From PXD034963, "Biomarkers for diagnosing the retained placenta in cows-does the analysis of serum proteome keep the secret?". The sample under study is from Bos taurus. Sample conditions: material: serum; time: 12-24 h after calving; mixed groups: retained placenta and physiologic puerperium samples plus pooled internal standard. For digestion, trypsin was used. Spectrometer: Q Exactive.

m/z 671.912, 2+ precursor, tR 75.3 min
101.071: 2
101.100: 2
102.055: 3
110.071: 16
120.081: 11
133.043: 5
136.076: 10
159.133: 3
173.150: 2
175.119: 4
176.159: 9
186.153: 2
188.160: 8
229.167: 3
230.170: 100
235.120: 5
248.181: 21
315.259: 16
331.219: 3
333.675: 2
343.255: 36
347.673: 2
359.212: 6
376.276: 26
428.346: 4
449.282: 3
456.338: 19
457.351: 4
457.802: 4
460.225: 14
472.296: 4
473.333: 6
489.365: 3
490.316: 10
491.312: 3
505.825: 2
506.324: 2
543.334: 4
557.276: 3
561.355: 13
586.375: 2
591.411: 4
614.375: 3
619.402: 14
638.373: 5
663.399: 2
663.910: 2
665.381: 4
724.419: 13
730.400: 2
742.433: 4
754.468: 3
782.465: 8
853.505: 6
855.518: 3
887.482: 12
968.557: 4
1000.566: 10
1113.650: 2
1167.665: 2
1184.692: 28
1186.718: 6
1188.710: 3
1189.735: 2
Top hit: [+229.1629]-LLYYANK[+229.1629]
ID confidence: 0.99
Other possibilities: nothing close
Modifications: a TMT 6/10/11-plex tag on the N-terminus and a TMT 6/10/11-plex tag on K7 | Elemental formula: C59[13C]8H105N11[15N]2O15 | Theoretical neutral mass: 1341.8062 Da | Bonds covered: 6 of 6 | Protein match: Albumin (ALB, P02769) | Protein's organism: Bos taurus | Specificity: one end was not made by the enzyme
Peak identities:
136.076: imm. Y
230.170: cleaved tag
315.259: a1
343.255: b1
376.276: y1
428.346: a2
456.338: b2
490.316: y2
561.355: y3
591.411: a3
619.402: b3
663.399: precursor-17^2
724.419: y4
754.468: a4
782.465: b4
853.505: b5
887.482: y5
1000.566: y6